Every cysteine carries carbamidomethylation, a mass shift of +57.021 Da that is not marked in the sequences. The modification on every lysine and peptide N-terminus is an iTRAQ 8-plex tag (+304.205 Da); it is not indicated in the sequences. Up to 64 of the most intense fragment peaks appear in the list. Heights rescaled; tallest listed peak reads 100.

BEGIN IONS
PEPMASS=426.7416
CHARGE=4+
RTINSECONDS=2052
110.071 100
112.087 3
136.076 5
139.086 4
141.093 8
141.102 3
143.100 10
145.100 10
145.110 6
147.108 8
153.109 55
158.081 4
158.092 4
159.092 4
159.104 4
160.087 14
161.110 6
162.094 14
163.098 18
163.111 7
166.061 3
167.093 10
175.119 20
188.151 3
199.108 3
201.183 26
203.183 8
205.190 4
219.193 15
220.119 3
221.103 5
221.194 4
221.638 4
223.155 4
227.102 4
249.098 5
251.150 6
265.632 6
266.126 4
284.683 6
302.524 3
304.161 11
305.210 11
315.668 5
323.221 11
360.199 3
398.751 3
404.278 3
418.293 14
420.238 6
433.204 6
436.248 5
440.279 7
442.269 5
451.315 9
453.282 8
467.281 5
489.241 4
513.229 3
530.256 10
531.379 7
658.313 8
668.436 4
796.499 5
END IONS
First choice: ILHQHLGAPEER - 0.99
Mods: only the fixed ones | Mass error: -2.8 ppm | Intensity explained: 38% | Cleavages seen: 10 of 11 | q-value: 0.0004 | Source protein: Myoferlin (MYOF, Q9NZM1) | Neutral mass: 1702.937 Da | Residues the ladder does not order: G7-A8
Fragment matches:
ion	m/z
Imm-H	110.071
Imm-R-NH3	112.087
y1-NH3+	158.092
y1+	175.119
y4++	265.632
y2+	304.161
intact tag	305.210
b4++	398.751
b1+	418.293
y3+	433.204
b5++	467.281
y4-NH3+	513.229
y4+	530.256
b2+	531.379
y6+	658.313
b3+	668.436
b4+	796.499

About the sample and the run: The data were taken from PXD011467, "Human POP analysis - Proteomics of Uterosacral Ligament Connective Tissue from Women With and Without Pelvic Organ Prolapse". Origin (species): Homo sapiens. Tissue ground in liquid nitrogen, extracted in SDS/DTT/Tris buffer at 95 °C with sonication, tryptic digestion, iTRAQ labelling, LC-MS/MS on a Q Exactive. Conditions of this sample: material: uterosacral ligament connective tissue. Proteins were proteolysed with trypsin. The instrument used was Q Exactive.